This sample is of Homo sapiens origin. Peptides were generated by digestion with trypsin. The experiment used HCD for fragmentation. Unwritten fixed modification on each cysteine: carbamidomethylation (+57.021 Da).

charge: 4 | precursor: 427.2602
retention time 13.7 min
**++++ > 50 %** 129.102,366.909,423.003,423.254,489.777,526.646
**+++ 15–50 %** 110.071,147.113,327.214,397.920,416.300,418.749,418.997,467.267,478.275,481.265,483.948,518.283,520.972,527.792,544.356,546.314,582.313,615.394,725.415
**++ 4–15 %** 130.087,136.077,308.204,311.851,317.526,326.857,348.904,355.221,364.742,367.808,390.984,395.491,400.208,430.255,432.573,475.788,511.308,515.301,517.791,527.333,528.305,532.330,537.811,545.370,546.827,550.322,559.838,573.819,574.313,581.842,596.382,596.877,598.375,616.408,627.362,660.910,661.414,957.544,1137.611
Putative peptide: KKEEIRGHLAQLRK (near certain, 99%)
Modified residues: none
Monoisotopic mass: 1705.0111 Da
Backbone bonds with an ion: 8 of 13
Taxon: Homo sapiens
Stretches of unproven order: I5-H8, L12-R13
Ion assignments:
110.071,imm H
129.102,b2^2+
130.087,y1-NH3
147.113,y1
308.204,y5^2+
326.857,b8^3+
327.214,IRG internal
364.742,y6^2+
397.920,y10^3+
416.300,y3
423.003,precursor-NH3^4+
423.254,precursor-NH3^4+ 13C
481.265,b8-NH3^2+
483.948,y12^3+
489.777,b8^2+
526.646,y13^3+
527.333,y4-NH3
537.811,b9-NH3^2+
544.356,y4
546.314,b9^2+
581.842,b10^2+
596.382,y10^2+
598.375,y5-NH3
615.394,y5
725.415,y12^2+